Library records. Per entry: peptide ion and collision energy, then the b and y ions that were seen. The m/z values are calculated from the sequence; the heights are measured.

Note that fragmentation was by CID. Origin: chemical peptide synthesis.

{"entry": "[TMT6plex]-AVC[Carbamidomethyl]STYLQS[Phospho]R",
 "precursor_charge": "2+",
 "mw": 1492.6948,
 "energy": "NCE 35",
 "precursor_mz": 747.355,
 "mzs": [301.207, 342.117, 373.665, 400.276, 424.189, 467.705, 470.176, 547.720, 560.306, 583.260, 597.255, 647.338, 847.371, 911.449, 934.403, 1024.533, 1094.434, 1152.592, 1193.502, 1319.590],
 "intensities": [42, 13, 15, 60, 4, 2, 13, 11, 41, 35, 5, 34, 17, 80, 20, 100, 20, 41, 27, 15],
 "annotation": ["b1", "y2", "y5^2", "b2", "y6^2", "y7^2", "y3", "y8^2", "b3", "y4", "y9^2", "b4", "y6", "b6", "y7", "b7", "y8", "b8", "y9", "b9"]}

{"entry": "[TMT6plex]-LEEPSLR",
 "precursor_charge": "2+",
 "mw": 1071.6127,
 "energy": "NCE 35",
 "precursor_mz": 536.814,
 "mzs": [175.119, 288.203, 343.254, 375.235, 472.288, 601.330, 698.392, 730.373, 785.424, 898.508],
 "intensities": [11, 1, 8, 1, 100, 83, 2, 11, 19, 22],
 "annotation": ["y1", "y2", "b1", "y3", "y4", "y5", "b4", "y6", "b5", "b6"]}

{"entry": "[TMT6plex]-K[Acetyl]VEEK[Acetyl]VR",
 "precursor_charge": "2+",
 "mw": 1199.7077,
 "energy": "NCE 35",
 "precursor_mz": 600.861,
 "mzs": [175.119, 274.187, 400.276, 401.227, 444.293, 464.271, 499.344, 513.805, 573.336, 628.387, 702.378, 757.429, 801.446, 927.535, 1026.603],
 "intensities": [10, 4, 63, 2, 53, 7, 35, 1, 63, 60, 37, 58, 100, 73, 45],
 "annotation": ["y1", "y2", "b1", "y6^2", "y3", "b5^2", "b2", "b6^2", "y4", "b3", "y5", "b4", "y6", "b5", "b6"]}

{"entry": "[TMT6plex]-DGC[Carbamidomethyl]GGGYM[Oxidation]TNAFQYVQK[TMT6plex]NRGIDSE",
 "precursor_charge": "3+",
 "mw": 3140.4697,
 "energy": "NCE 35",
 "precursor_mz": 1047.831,
 "mzs": [345.197, 733.314, 790.369, 896.377, 906.976, 942.494, 999.516, 1144.460, 1258.503, 1399.147],
 "intensities": [50, 25, 25, 50, 25, 100, 25, 25, 50, 25],
 "annotation": ["b1", "b6", "y7", "b7", "y13^2", "y14^2", "y15^2", "b9", "b10", "y23^2"]}

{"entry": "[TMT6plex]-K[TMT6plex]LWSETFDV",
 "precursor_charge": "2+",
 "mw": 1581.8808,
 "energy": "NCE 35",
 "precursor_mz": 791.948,
 "mzs": [487.315, 551.837, 587.428, 602.361, 675.895, 697.304, 700.512, 733.408, 886.591, 973.624, 1102.666, 1203.714],
 "intensities": [2, 11, 4, 13, 11, 1, 2, 100, 3, 1, 2, 1],
 "annotation": ["b4^2", "b5^2", "b1", "b6^2", "b7^2", "y6", "b2", "b8^2", "b3", "b4", "b5", "b6"]}

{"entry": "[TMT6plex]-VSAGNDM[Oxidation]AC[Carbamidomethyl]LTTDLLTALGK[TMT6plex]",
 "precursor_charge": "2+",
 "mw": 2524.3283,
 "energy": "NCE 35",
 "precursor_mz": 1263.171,
 "mzs": [433.297, 546.381, 617.418, 718.466, 773.399, 831.550, 944.634, 1059.661, 1151.502, 1160.709, 1374.841, 1534.871, 1581.709, 1605.908, 1694.793, 1752.944, 1807.877],
 "intensities": [22, 33, 22, 44, 100, 22, 89, 22, 11, 22, 22, 22, 44, 22, 11, 44, 22],
 "annotation": ["y2", "y3", "y4", "y5", "b6", "y6", "y7", "y8", "b9", "y9", "y11", "y12", "b13", "y13", "b14", "y14", "b15"]}

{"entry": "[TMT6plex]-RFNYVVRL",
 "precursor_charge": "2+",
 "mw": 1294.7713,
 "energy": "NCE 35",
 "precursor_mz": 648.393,
 "mzs": [288.203, 386.271, 387.271, 405.727, 455.761, 486.340, 504.795, 533.340, 582.846, 763.446, 810.446, 909.514, 910.515, 1008.583],
 "intensities": [4, 18, 6, 8, 21, 3, 30, 7, 100, 8, 6, 19, 56, 41],
 "annotation": ["y2", "b1", "y3", "b4^2", "y7^2", "y4", "b6^2", "b2", "b7^2", "y6", "b4", "b5", "y7", "b6"]}

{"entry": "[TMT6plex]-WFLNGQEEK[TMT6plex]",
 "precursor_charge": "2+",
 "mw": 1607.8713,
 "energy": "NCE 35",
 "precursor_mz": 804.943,
 "mzs": [376.276, 416.250, 505.318, 563.318, 597.322, 634.361, 676.402, 762.419, 790.445, 819.441, 847.466, 933.484, 975.525, 1046.568, 1104.568, 1193.636, 1233.610],
 "intensities": [45, 59, 41, 67, 2, 24, 54, 17, 45, 56, 13, 83, 23, 70, 41, 100, 41],
 "annotation": ["y1", "b1", "y2", "b2", "y8^2", "y3", "b3", "y4", "b4", "y5", "b5", "y6", "b6", "y7", "b7", "y8", "b8"]}

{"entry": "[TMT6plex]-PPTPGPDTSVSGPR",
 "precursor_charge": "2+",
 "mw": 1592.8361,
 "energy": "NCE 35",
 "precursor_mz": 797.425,
 "mzs": [327.223, 329.193, 416.225, 424.276, 515.294, 525.323, 535.267, 602.326, 679.398, 703.373, 776.450, 818.400, 891.477, 915.453, 972.474, 992.525, 1069.527, 1079.557, 1170.575, 1178.625, 1265.657, 1267.628, 1322.679, 1419.732],
 "intensities": [1, 2, 3, 1, 2, 32, 3, 4, 6, 100, 13, 1, 76, 6, 6, 4, 64, 6, 6, 11, 7, 37, 7, 7],
 "annotation": ["b1", "y3", "y4", "b2", "y5", "b3", "y11^2", "y6", "b5", "y7", "b6", "y8", "b7", "y9", "y10", "b8", "y11", "b9", "y12", "b10", "b11", "y13", "b12", "b13"]}

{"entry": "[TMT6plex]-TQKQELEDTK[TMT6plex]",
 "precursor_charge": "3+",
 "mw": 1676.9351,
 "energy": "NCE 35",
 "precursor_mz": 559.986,
 "mzs": [188.642, 239.165, 294.189, 331.218, 358.219, 361.200, 376.276, 417.742, 422.740, 459.276, 477.323, 479.282, 482.263, 543.803, 546.293, 587.371, 592.350, 601.317, 610.340, 651.841, 674.370, 715.430, 721.393, 834.477, 844.473, 957.557, 963.520, 1091.578],
 "intensities": [2, 1, 3, 8, 18, 1, 81, 3, 23, 48, 100, 50, 8, 59, 21, 39, 94, 59, 9, 12, 5, 10, 78, 26, 7, 2, 12, 1],
 "annotation": ["y1^2", "y2^2", "b3^2", "b1", "b4^2", "y4^2", "y1", "y5^2", "b5^2", "b2", "y2", "b6^2", "y6^2", "b7^2", "y7^2", "b3", "y3", "b8^2", "y8^2", "b9^2", "y9^2", "b4", "y4", "y5", "b5", "b6", "y6", "y7"]}

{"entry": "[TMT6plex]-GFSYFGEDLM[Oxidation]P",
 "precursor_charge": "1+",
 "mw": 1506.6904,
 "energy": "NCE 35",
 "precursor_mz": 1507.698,
 "mzs": [521.292, 684.355, 831.424, 888.445, 1017.488, 1132.515, 1245.599, 1392.634],
 "intensities": [4, 11, 18, 7, 25, 100, 73, 91],
 "annotation": ["b3", "b4", "b5", "b6", "b7", "b8", "b9", "b10"]}

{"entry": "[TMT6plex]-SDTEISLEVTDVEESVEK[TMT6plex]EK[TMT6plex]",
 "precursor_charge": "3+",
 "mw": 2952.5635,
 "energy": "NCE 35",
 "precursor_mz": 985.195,
 "mzs": [317.202, 376.276, 432.229, 496.313, 505.318, 533.277, 545.847, 589.363, 653.885, 662.319, 718.406, 767.940, 775.404, 825.454, 862.576, 875.977, 925.512, 975.520, 991.619, 1090.091, 1090.687, 1104.562, 1146.633, 1177.719, 1203.631, 1211.154, 1225.134, 1261.678, 1289.655, 1304.678, 1306.762, 1319.192, 1419.705, 1435.804, 1518.774, 1534.873, 1647.816, 1649.900, 1750.948, 1776.859, 1850.016, 1962.959, 1979.058],
 "intensities": [3, 31, 35, 6, 15, 4, 6, 21, 19, 44, 15, 100, 40, 13, 46, 18, 27, 53, 12, 31, 29, 38, 33, 26, 20, 16, 26, 57, 64, 10, 15, 7, 38, 24, 7, 8, 6, 8, 9, 8, 3, 1, 2],
 "annotation": ["b1", "y1", "b2", "y4^2", "y2", "b3", "y5^2", "y6^2", "y7^2", "b4", "y8^2", "y9^2", "b5", "y10^2", "y3", "y11^2", "y12^2", "b7", "y4", "y15^2", "y5", "b8", "y16^2", "y6", "b9", "y17^2", "b18^2", "y18^2", "b19^2", "b10", "y7", "y19^2", "b11", "y8", "b12", "y9", "b13", "y10", "y11", "b14", "y12", "b16", "y13"]}